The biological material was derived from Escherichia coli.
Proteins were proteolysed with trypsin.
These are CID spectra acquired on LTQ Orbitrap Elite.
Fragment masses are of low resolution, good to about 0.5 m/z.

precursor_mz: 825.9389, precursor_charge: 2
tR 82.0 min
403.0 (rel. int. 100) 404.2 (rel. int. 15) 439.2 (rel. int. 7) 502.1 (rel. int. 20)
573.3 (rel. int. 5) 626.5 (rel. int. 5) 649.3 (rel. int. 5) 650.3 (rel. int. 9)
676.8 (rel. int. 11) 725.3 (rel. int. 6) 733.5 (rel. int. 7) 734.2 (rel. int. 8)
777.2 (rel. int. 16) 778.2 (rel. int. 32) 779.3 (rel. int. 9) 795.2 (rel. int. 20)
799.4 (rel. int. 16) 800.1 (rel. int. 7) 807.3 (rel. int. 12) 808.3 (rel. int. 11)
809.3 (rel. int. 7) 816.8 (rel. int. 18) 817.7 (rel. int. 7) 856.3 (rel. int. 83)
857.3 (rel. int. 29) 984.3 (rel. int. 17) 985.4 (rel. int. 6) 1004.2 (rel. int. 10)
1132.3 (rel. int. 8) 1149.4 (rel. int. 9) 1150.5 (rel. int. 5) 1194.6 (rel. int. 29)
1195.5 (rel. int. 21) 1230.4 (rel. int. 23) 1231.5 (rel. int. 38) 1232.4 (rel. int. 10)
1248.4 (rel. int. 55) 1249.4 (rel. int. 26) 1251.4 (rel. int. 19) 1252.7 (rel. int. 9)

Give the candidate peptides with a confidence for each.
LANTGPLQGPEAVPMR
Match confidence: 99%

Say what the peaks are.
403.0 [y3]; 502.1 [y4]; 573.3 [y5]; 799.4 [y7]; 856.3 [y8]; 984.3 [y9]; 1194.6 [y11]; 1251.4 [y12]; 626.5 [y12(2+)]; 676.8 [y13(2+)]; 734.2 [y14(2+)]; 795.2 [b8]; 1149.4 [b12]; 1248.4 [b13]; 439.2 [b5-H2O]; 649.3 [b7-H2O]; 650.3 [b7-NH3]; 777.2 [b8-H2O]; 778.2 [b8-NH3]; 1132.3 [b12-NH3]; 1230.4 [b13-H2O]; 1231.5 [b13-NH3]; 816.8 [precursor-H2O(2+)]; 404.2 [y3+i]; 779.3 [b8-NH3+i]; 857.3 [y8+i]; 985.4 [y9+i]; 1150.5 [b12+i]; 1195.5 [y11+i]; 1232.4 [b13-NH3+i]; 1249.4 [b13+i]

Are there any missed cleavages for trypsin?
No, none.

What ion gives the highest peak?
The peak at m/z 403.0 belongs to y3, i.e. the last 3 residues (PMR), charge 1+.